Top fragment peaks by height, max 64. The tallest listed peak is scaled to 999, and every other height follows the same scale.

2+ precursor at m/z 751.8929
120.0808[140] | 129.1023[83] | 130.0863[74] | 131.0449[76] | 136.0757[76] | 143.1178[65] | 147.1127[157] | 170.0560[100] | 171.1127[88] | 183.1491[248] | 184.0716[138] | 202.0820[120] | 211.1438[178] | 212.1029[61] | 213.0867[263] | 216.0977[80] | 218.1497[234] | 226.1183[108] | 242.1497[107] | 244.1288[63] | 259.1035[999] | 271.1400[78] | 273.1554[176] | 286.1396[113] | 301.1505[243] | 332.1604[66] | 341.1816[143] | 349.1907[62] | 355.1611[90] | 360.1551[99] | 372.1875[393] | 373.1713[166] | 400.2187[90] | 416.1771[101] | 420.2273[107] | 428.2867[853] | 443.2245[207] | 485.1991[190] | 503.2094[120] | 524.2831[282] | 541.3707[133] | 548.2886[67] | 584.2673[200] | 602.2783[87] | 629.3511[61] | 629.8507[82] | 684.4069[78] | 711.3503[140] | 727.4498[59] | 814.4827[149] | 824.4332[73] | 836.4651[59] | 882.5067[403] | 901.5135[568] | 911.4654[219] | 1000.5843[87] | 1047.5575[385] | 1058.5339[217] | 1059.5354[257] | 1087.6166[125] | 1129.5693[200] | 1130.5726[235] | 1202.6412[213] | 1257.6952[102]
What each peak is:
y4: 428.2867
y8: 901.5135
b3: 301.1505
y2: 218.1497
y11: 1202.6412
b6-18: 584.2673
b5-18: 485.1991
a3: 273.1554
internal-GLDS: 373.1713
y1: 147.1127
y7: 814.4827
y5: 541.3707
y10: 1087.6166
b5: 503.2094
internal-GLD: 286.1396
b4: 416.1771
b2-18: 170.0560
b6: 602.2783
y9: 1000.5843
y1-18: 129.1023
b1: 131.0449
y1-17: 130.0863
y6: 727.4498
Candidate: [+43.0058]-SGLDSVSSWLPLAK, almost certain, 99%
Chemical formula: C67H107N17O22; Precursor error: -4.3 ppm; Explained intensity: 38%; Bonds covered: 11 of 13; Protein's organism: Homo sapiens; Neutral mass: 1501.771 Da; Stretches of unproven order: G2-L3, P11-L12

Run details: The sample comes from Homo sapiens. Sample details: material: cells; strain: 143B.TK- and its rho0 derivative (mixed); method: SILAC labelling, Q Exactive; silac mix: rho0 cells versus parental 143B.TK- cells. Proteolytic enzyme: trypsin. How were the ions fragmented? By HCD.